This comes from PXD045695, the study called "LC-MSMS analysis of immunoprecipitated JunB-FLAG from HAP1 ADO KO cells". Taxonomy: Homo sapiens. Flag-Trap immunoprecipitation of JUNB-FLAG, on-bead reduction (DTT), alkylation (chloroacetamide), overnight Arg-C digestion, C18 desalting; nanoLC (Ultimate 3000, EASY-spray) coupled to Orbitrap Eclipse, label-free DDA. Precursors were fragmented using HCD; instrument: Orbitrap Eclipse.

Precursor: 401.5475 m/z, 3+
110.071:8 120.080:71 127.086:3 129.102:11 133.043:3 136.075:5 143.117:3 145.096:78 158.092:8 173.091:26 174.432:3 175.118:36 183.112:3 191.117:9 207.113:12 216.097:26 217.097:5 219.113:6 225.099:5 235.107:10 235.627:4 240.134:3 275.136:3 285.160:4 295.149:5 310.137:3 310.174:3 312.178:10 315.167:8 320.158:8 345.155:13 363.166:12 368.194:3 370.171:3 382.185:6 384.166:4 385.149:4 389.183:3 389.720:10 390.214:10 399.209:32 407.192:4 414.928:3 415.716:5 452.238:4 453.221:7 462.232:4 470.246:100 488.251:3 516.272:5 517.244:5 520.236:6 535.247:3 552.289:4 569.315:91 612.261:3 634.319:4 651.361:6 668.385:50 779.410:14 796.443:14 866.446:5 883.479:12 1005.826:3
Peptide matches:
1) TAFSQVVASHR | 0.99
Mods: none; Monoisotopic mass: 1201.6204 Da; Share of listed intensity explained: 90%; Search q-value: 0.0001; Protein: Melanoma-associated antigen D4 (MAGED4, Q96JG8); Protein positions: 126-136; Measured neutral mass: 1201.621 Da; Order not shown by the fragments: T1-A2
Peak labels: y1 at 175.118, y2 at 312.178, y3 at 399.209, y4 at 470.246, y4^2+ at 235.627, y5 at 569.315, y5^2+ at 285.160, y6 at 668.385, y7 at 796.443, y8 at 883.479, b2 at 173.091, b3 at 320.158, b4 at 407.192, b5 at 535.247, b6 at 634.319, y1-NH3 at 158.092, y2-NH3 at 295.149, y3-NH3 at 382.185, y4-H2O at 452.238, y4-NH3 at 453.221, y5-NH3 at 552.289, y6-NH3 at 651.361, y7-NH3 at 779.410, y7-H2O^2+ at 389.720, y7-NH3^2+ at 390.214, y8-NH3 at 866.446, b4-H2O at 389.183, b5-H2O at 517.244, a2 at 145.096, int AF-CO at 191.117, int FS-CO at 207.113, int SQ at 216.097, int FS-H2O at 217.097, int AF at 219.113, int SH at 225.099, int FS at 235.107, int SQV at 315.167, int FSQ-H2O at 345.155, int FSQ at 363.166, int FSQV at 462.232, imm. H at 110.071, imm. F at 120.080